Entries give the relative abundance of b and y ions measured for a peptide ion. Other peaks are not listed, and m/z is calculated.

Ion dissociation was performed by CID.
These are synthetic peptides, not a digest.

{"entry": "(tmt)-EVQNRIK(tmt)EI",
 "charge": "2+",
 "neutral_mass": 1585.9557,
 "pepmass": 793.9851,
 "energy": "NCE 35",
 "peaks": [[359.213, 9, "b1"], [428.746, 1, "b5++"], [458.281, 5, "b2"], [501.319, 2, "y6++"], [565.348, 2, "y7++"], [586.340, 4, "b3"], [614.882, 63, "y8++"], [618.402, 12, "y3"], [663.917, 31, "b7++"], [700.383, 4, "b4"], [728.438, 100, "b8++"], [731.486, 12, "y4"], [856.484, 7, "b5"], [887.588, 4, "y5"], [969.568, 5, "b6"], [1001.630, 6, "y6"], [1129.689, 6, "y7"], [1228.757, 9, "y8"]]}

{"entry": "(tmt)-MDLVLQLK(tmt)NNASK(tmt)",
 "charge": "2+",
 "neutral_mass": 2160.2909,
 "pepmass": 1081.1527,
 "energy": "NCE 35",
 "peaks": [[361.211, 7, "b1"], [376.276, 13, "y1"], [463.308, 14, "y2"], [476.238, 87, "b2"], [534.345, 14, "y3"], [560.348, 2, "y6++"], [589.322, 51, "b3"], [616.890, 4, "y7++"], [648.388, 14, "y4"], [680.919, 11, "y8++"], [688.390, 69, "b4"], [700.441, 4, "b8++"], [737.461, 19, "y9++"], [757.462, 5, "b9++"], [762.431, 40, "y5"], [786.995, 9, "y10++"], [801.474, 41, "b5"], [814.484, 15, "b10++"], [843.538, 100, "y11++"], [850.003, 12, "b11++"], [893.518, 11, "b12++"], [901.051, 31, "y12++"], [929.533, 66, "b6"], [1042.617, 27, "b7"], [1119.689, 59, "y6"], [1232.773, 50, "y7"], [1360.831, 41, "y8"], [1399.875, 29, "b8"], [1473.915, 61, "y9"], [1513.918, 15, "b9"], [1572.984, 16, "y10"], [1627.961, 11, "b10"], [1686.068, 29, "y11"], [1698.998, 13, "b11"], [1786.030, 10, "b12"], [1801.095, 7, "y12"]]}

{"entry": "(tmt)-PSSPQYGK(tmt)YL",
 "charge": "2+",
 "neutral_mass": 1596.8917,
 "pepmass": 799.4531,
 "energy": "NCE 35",
 "peaks": [[295.165, 1, "y2"], [414.255, 19, "b2"], [500.787, 3, "y6++"], [501.287, 47, "b3"], [598.340, 2, "b4"], [636.345, 2, "y9++"], [652.423, 86, "y3"], [709.445, 34, "y4"], [726.398, 20, "b5"], [733.906, 90, "b9++"], [872.508, 23, "y5"], [889.462, 17, "b6"], [946.483, 7, "b7"], [1000.567, 5, "y6"], [1097.619, 100, "y7"], [1184.651, 26, "y8"], [1271.683, 7, "y9"]]}

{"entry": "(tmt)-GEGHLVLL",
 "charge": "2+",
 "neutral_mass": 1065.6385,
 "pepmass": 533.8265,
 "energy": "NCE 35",
 "peaks": [[245.186, 3, "y2"], [305.661, 13, "b4++"], [362.203, 49, "b5++"], [411.737, 100, "b6++"], [416.234, 1, "b2"], [457.338, 1, "y4"], [468.279, 86, "b7++"], [610.315, 8, "b4"], [723.399, 7, "b5"], [822.467, 7, "b6"]]}

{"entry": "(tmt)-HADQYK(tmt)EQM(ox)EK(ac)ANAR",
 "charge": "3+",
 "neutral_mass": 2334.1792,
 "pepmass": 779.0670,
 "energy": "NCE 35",
 "peaks": [[246.156, 4, "y2"], [360.199, 2, "y3"], [367.229, 12, "b1"], [431.236, 6, "y4"], [438.266, 8, "b2"], [439.213, 2, "y7++"], [553.293, 100, "b3"], [601.342, 44, "y5"], [665.861, 40, "b7++"], [681.352, 3, "b4"], [729.891, 57, "b8++"], [730.384, 26, "y6"], [746.393, 19, "y10++"], [803.408, 6, "b9++"], [827.925, 2, "y11++"], [844.415, 6, "b5"], [867.930, 17, "b10++"], [877.420, 3, "y7"], [891.954, 96, "y12++"], [949.467, 13, "y13++"], [952.982, 23, "b11++"], [984.986, 28, "y14++"], [988.501, 12, "b12++"], [1005.478, 7, "y8"], [1045.522, 14, "b13++"], [1081.041, 17, "b14++"], [1134.521, 4, "y9"]]}

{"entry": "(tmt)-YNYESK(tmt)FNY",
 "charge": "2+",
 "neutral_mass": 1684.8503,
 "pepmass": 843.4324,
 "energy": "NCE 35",
 "peaks": [[393.234, 8, "b1"], [507.276, 9, "b2"], [622.340, 23, "b6++"], [670.340, 7, "b3"], [695.874, 24, "b7++"], [752.895, 100, "b8++"], [799.382, 24, "b4"], [800.450, 10, "y4"], [886.414, 5, "b5"], [887.482, 24, "y5"], [1016.525, 10, "y6"], [1179.588, 9, "y7"], [1243.672, 1, "b6"], [1293.631, 16, "y8"]]}

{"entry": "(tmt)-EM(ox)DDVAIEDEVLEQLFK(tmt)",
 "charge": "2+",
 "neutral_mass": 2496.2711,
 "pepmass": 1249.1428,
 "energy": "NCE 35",
 "peaks": [[523.344, 25, "y2"], [621.275, 38, "b3"], [636.428, 12, "y3"], [736.302, 38, "b4"], [764.487, 38, "y4"], [835.370, 38, "b5"], [893.529, 12, "y5"], [906.408, 50, "b6"], [1006.613, 50, "y6"], [1019.492, 75, "b7"], [1105.682, 38, "y7"], [1148.534, 38, "b8"], [1234.724, 100, "y8"], [1263.561, 25, "b9"], [1349.751, 50, "y9"], [1392.604, 25, "b10"], [1478.794, 62, "y10"], [1491.672, 25, "b11"], [1591.878, 38, "y11"], [1604.756, 25, "b12"], [1662.915, 62, "y12"], [1733.799, 25, "b13"], [1761.984, 100, "y13"], [1861.857, 12, "b14"], [1877.010, 50, "y14"], [1974.942, 25, "b15"]]}

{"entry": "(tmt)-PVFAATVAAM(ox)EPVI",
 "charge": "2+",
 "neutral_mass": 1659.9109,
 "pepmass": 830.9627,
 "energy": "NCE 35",
 "peaks": [[328.223, 48, "y3"], [426.291, 9, "b2"], [457.266, 16, "y4"], [573.360, 7, "b3"], [604.301, 23, "y5"], [644.397, 18, "b4"], [675.338, 30, "y6"], [715.434, 39, "b5"], [746.375, 75, "y7"], [816.482, 16, "b6"], [845.444, 5, "y8"], [915.550, 95, "b7"], [946.491, 11, "y9"], [986.587, 64, "b8"], [1017.529, 7, "y10"], [1057.624, 41, "b9"], [1088.566, 5, "y11"], [1204.660, 45, "b10"], [1235.634, 5, "y12"], [1333.702, 100, "b11"], [1334.702, 91, "y13"]]}